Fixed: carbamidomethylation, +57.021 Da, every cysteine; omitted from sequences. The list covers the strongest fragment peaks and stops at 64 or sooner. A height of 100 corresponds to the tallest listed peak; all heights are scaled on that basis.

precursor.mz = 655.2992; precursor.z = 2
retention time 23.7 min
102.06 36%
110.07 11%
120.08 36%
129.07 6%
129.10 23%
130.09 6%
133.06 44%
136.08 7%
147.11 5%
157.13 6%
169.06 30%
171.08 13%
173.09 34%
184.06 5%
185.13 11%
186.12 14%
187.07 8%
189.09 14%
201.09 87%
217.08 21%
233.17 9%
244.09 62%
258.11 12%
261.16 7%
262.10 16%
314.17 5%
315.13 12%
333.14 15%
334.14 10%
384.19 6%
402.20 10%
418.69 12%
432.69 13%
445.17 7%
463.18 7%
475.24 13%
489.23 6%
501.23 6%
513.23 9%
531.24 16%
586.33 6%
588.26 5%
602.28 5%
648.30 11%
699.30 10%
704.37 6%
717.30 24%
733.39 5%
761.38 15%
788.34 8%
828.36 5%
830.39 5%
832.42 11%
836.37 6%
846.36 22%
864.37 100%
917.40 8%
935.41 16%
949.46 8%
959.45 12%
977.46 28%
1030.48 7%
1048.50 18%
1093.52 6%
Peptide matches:
1. TDGKEGEFIAEGG (prob. 0.99)
Modified residues: none | Elemental formula: C55H84N14O23 | Calculated mass: 1308.5834 Da | Precursor neutral mass: 1308.584 Da | Peptide ends: one end was not made by the enzyme
Peak annotations: b8 = 864.37, int. AE = 201.09, y3-18 = 244.09, y2 = 133.06, immonium E = 102.06, immonium F = 120.08, int. AE-28 = 173.09, int. EG-18 = 169.06, b9 = 977.46, b7 = 717.30, b8-18 = 846.36, b2 = 217.08, b10 = 1048.50, y3 = 262.10, b5 = 531.24, y4 = 333.14, a2 = 189.09, int. GK = 186.12, b8^2+ = 432.69, y4-18 = 315.13, b9-18 = 959.45, int. AEG = 258.11, int. IA = 185.13, b7-18 = 699.30, b4 = 402.20, int. GEF = 334.14, int. FI-28 = 233.17, b5-18 = 513.23, a9 = 949.46, int. EG = 187.07, int. EGEF = 463.18, b10-18 = 1030.48, int. FI = 261.16, int. IA-28 = 157.13, b9^2+ = 489.23, y11 = 1093.52, a8 = 836.37, b4-18 = 384.19, b6 = 588.26, int. IAE = 314.17

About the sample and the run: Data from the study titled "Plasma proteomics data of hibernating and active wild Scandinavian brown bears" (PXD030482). The sample was prepared from Ursus arctos arctos. Plasma proteomics of wild subadult Scandinavian brown bears sampled during hibernation (winter) and in the active state (summer). Paired winter and summer samples from the same bears allow identification of proteins linked to hibernation physiology. The sample: material: blood plasma (EDTA); extract: 50K MWCO filter permeate. Protein digestion was performed with trypsin. Peptides were fragmented with HCD and the spectra were recorded on Q Exactive HF.